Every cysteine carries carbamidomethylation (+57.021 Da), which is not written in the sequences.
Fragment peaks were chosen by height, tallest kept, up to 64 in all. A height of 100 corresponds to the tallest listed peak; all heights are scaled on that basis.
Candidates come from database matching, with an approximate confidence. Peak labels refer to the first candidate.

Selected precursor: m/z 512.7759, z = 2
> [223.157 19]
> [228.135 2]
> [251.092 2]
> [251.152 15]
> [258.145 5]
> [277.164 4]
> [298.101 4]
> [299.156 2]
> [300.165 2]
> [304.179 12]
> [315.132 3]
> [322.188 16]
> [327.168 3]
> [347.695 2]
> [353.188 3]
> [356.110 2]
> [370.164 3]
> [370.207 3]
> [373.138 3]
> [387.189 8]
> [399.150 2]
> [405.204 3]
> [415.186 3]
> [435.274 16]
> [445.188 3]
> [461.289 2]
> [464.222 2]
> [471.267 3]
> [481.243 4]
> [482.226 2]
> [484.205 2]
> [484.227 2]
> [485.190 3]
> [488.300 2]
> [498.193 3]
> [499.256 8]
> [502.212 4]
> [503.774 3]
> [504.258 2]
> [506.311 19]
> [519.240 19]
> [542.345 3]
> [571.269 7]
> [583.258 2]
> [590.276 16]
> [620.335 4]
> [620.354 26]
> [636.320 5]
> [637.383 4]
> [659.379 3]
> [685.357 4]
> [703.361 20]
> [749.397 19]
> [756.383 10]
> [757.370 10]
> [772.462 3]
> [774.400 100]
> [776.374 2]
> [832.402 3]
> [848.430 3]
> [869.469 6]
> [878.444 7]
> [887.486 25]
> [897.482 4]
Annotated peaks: 405.204 = y3 +EEK; 519.240 = y4 +N; 590.276 = y5 +A; 703.361 = y6 +L; 774.400 = y7 +A; 887.486 = y8 +I; 251.152 = b2 +HI; 322.188 = b3 +A; 435.274 = b4 +L; 506.311 = b5 +A; 620.354 = b6 +N; 749.397 = b7 +E; 878.444 = b8 +E; 258.145 = y2-H2O; 387.189 = y3-H2O; 502.212 = y4-NH3; 685.357 = y6-H2O; 756.383 = y7-H2O; 757.370 = y7-NH3; 869.469 = y8-H2O; 304.179 = b3-H2O; 488.300 = b5-H2O; 223.157 = a2; 503.774 = precursor-H2O++; 504.258 = precursor-NH3++; 315.132 = internal ANE; 373.138 = internal NEE
Ranking:
* HIALANEEK: 99%
PTMs: none
Molecular formula: C44H73N13O15
Calculated mass: 1023.5349 Da
Mass error: +2.3 ppm
Matched intensity: 77%
Bonds covered: 8 of 8
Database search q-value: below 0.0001
Residues whose order the peaks leave open: none

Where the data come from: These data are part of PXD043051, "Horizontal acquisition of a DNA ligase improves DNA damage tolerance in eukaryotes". The sample under study is from Adineta vaga. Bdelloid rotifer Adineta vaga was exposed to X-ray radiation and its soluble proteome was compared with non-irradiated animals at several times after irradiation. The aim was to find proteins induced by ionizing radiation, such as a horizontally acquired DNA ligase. Recorded for this sample: material: whole animal soluble protein extract. The digestion used trypsin. The instrument was timsTOF Pro.